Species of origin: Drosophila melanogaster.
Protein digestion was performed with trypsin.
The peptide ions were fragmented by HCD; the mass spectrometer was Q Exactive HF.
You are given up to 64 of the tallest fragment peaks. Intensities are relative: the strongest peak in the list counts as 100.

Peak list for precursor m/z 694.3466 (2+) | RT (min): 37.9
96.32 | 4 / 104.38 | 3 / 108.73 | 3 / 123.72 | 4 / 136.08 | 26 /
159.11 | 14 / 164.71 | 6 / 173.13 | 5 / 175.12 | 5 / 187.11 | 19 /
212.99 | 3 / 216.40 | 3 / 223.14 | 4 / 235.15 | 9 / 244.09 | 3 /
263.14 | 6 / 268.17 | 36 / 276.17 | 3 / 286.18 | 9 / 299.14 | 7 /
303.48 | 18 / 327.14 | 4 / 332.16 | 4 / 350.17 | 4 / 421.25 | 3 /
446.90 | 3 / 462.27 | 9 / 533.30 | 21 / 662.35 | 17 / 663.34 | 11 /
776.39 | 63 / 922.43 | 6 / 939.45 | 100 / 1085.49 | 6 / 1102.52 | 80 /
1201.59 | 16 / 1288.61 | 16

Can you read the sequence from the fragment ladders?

With a charge of 2+, the precursor at m/z 694.3466 amounts to 1386.679 Da as a neutral molecule.

y series, read from the C-terminus, beginning at water plus a proton (19.018):
y1 175.12: +156.10 = R
y2 276.17: +101.05 = T
y4 462.27: +186.10 = tentatively S + V, order unknown
y5 533.30: +71.03 = A
y6 662.35: +129.05 = E
y7 776.39: +114.04 = N
y8 939.45: +163.06 = Y
y9 1102.52: +163.07 = Y
y10 1201.59: +99.07 = V
y11 1288.61: +87.02 = S
Last y ion to whole peptide (MH+): 99.08 = V

b ions: N-terminus first, starting mass one proton (1.007):
b2 187.11: +186.10 = tentatively S + V, order unknown
b3 286.18: +99.07 = V

From these steps alone: VSVYYNEA(186.10 Da)TR.

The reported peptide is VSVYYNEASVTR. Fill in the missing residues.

The gap of 186.10 is SV, calculated 186.100.
Whole peptide: calculated 1386.678 Da, measured 1386.679.

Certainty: 99%
Explained peaks: 136.08 is imm. Y, 159.11 is a2, 175.12 is y1, 187.11 is b2, 235.15 is int(VY-CO), 244.09 is int(NE), 263.14 is int(VY), 268.17 is b3-H2O, 276.17 is y2, 286.18 is b3, 299.14 is int(YY-CO), 327.14 is int(YY), 332.16 is int(SVY-H2O), 350.17 is int(SVY), 462.27 is y4, 533.30 is y5, 662.35 is y6, 776.39 is y7, 922.43 is y8-NH3, 939.45 is y8, 1085.49 is y9-NH3, 1102.52 is y9, 1201.59 is y10, 1288.61 is y11